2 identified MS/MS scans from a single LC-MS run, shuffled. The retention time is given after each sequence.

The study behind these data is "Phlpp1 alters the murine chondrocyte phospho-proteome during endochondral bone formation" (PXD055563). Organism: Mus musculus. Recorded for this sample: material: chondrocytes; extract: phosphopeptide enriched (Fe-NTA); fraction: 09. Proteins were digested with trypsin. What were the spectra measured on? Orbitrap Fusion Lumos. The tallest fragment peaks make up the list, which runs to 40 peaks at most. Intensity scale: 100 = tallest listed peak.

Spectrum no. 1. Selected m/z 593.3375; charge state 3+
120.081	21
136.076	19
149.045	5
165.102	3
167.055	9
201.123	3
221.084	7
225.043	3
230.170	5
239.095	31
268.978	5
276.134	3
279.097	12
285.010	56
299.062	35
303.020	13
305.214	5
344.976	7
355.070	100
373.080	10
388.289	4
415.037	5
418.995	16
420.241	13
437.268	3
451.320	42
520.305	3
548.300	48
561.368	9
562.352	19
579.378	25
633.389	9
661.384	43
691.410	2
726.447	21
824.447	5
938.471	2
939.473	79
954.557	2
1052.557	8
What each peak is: 451.320 -> y(1) +K(tmtpro), 579.378 -> y(2) +Q, 726.447 -> y(3) +F, 954.557 -> y(5) +DI, 420.241 -> b(1) +(tmtpro)-D, 548.300 -> b(2) +Q, 661.384 -> b(3) +I, 824.447 -> b(4) +Y, 939.473 -> b(5) +D, 1052.557 -> b(6) +I, 561.368 -> y(2)-H2O, 562.352 -> y(2)-NH3, 520.305 -> a(2), 633.389 -> a(3), 276.134 -> internal FQ, 279.097 -> internal YD, 120.081 -> immonium F, 136.076 -> immonium Y, 305.214 -> intact tag
Peptide call: (tmtpro)-DQIYDIFQK(tmtpro), 0.99
tR = 103.7 min

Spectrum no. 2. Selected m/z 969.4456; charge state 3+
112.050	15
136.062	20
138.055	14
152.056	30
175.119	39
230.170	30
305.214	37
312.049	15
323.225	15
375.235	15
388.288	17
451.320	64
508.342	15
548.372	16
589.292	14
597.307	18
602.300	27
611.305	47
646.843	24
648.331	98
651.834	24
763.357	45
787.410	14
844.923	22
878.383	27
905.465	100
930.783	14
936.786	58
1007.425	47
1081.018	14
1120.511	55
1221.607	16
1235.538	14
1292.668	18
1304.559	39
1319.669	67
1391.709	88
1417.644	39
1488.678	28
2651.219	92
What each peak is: 175.119 -> y(1) +R, 375.235 -> y(3) +LS, 648.331 -> y(6) +SGE, 763.357 -> y(7) +D, 878.383 -> y(8) +D, 1007.425 -> y(9) +E, 1120.511 -> y(10) +I, 1235.538 -> y(11) +D, 905.465 -> b(5), 1221.607 -> b(9), 611.305 -> b(9)++, 1391.709 -> b(11) +VA, 1304.559 -> y(12)-H3PO4, 1417.644 -> y(13)-H3PO4, 1488.678 -> y(14)-H3PO4, 602.300 -> b(9)-H2O++, 651.834 -> b(10)-H2O++, 787.410 -> b(13)-H3PO4++, 844.923 -> b(14)-H3PO4++, 1081.018 -> b(18)-H3PO4++, 936.786 -> prec-H3PO4+++, 305.214 -> intact tag
Peptide call: (tmtpro)-ERAEDGTGTVAIS(ph)DIEDDSGELSR, 0.99
tR = 82.3 min